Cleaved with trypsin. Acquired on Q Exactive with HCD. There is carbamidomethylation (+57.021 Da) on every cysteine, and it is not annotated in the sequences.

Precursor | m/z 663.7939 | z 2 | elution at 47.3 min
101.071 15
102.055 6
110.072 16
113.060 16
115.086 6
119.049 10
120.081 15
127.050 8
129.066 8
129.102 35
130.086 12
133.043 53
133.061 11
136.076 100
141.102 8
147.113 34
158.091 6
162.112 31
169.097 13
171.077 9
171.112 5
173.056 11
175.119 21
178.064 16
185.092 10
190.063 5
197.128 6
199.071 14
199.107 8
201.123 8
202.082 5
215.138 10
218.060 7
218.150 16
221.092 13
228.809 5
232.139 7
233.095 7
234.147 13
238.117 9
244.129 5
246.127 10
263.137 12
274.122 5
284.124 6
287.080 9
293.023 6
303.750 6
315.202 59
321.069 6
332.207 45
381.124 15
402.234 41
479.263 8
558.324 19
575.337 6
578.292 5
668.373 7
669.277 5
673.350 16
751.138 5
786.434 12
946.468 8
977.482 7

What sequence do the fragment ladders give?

Taking the precursor at m/z 663.7939 with its charge of 2+, we get a neutral mass of 1325.573 Da.

y series read C-terminus first; origin at water plus a proton (19.018):
y1 147.113: +128.095 = K
y2 218.150: +71.037 = A
y3 315.202: +97.052 = P
y4 402.234: +87.032 = S
y(n) 558.324: +156.090 = a gap (could be R, or G + V, in either order)
y(n) 673.350: +115.026 = D
y(n) 786.434: +113.084 = L/I
y(n) 946.468: +160.034 = C(+57.02)
What is left from the last y ion to MH+: 380.11 = an unresolved gap

b ions: N-terminus first, starting mass one proton (1.007):
b2 221.092: +220.085 = a gap (could be G + Y, in either order)
b3 381.124: +160.032 = C(+57.02)

These steps get as far as <220.085>CCLD<156.090>SPAK, leaving the gaps open. L is written for L/I.

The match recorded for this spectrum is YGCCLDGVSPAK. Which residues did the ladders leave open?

220.085 Da is YG, whose residues add up to 220.085.
156.090 Da is GV, whose residues add up to 156.090.
Peptide mass: 1325.574 Da (calculated).

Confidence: almost certain
Assignments:
mz,ion
129.102,y(1)-H2O
130.086,y(1)-NH3
133.043,immonium C(cam)
136.076,immonium Y
147.113,y(1)
201.123,y(2)-NH3
218.150,y(2)
221.092,b(2)
244.129,int. GVS
315.202,y(3)
381.124,b(3)
402.234,y(4)
558.324,y(6)
673.350,y(7)
786.434,y(8)
946.468,y(9)